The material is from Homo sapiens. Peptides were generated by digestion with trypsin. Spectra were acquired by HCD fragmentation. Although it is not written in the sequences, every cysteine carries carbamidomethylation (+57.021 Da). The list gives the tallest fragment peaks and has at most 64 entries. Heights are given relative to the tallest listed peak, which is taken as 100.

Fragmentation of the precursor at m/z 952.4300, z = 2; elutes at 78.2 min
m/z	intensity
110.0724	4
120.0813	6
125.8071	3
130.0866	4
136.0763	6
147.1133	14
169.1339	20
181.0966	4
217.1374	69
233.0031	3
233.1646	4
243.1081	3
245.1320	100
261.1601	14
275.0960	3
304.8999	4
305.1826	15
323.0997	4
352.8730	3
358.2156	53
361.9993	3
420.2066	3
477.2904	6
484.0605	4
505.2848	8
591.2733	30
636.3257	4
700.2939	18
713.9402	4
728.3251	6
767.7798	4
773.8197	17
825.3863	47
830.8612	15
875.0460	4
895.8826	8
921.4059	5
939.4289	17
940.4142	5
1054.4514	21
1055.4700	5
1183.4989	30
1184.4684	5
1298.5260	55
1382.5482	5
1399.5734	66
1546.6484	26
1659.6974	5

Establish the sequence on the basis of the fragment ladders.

With m/z 952.4300 and charge 2+, the precursor has a neutral mass of 1902.845 Da.

y series from the C-terminal end, starting value H2O + H+ (19.018):
y1 147.1133: +128.0955 = K
y3 305.1826: +158.0693 = tentatively A + S, or G + T, order unknown
y4 420.2066: +115.0240 = D
y6 591.2733: +171.0667 = tentatively G + N, order unknown
y7 728.3251: +137.0518 = H
y8 825.3863: +97.0612 = P
y9 939.4289: +114.0426 = N
y10 1054.4514: +115.0225 = D
y11 1183.4989: +129.0475 = E
y12 1298.5260: +115.0271 = perhaps D
y13 1399.5734: +101.0474 = T
y14 1546.6484: +147.0750 = F
Interval from the last y ion to the full peptide (MH+): 357.20 = unidentified residues

Reading from the N-terminal end, the b series starts at a proton (1.007):
b2 245.1320: +244.1247 = tentatively F + P, or L/I + M, order unknown
b3 358.2156: +113.0836 = L/I
b4 505.2848: +147.0692 = F

Reading, N- to C-terminus: <244.1247>LFT<115.0271>EDNPH<171.0667>D<158.0693>K (unresolved stretches are given as masses). Any L could be I.

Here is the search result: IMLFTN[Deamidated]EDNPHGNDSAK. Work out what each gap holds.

IM accounts for the 244.1247 gap (calc. 244.125).
N[Deamidated] accounts for the 115.0271 gap (calc. 115.027).
GN accounts for the 171.0667 gap (calc. 171.064).
SA accounts for the 158.0693 gap (calc. 158.069).
Peptide mass: 1902.842 Da (calculated).

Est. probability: 99%
Peak annotations: 110.0724 [imm. H], 120.0813 [imm. F], 130.0866 [y1-NH3], 147.1133 [y1], 217.1374 [a2], 233.1646 [int LF-CO], 245.1320 [b2], 261.1601 [int LF], 305.1826 [y3], 358.2156 [b3], 420.2066 [y4], 477.2904 [a4], 505.2848 [b4], 591.2733 [y6], 700.2939 [y13++], 728.3251 [y7], 773.8197 [y14++], 825.3863 [y8], 895.8826 [y16++], 939.4289 [y9], 1054.4514 [y10], 1183.4989 [y11], 1298.5260 [y12], 1382.5482 [y13-NH3], 1399.5734 [y13], 1546.6484 [y14]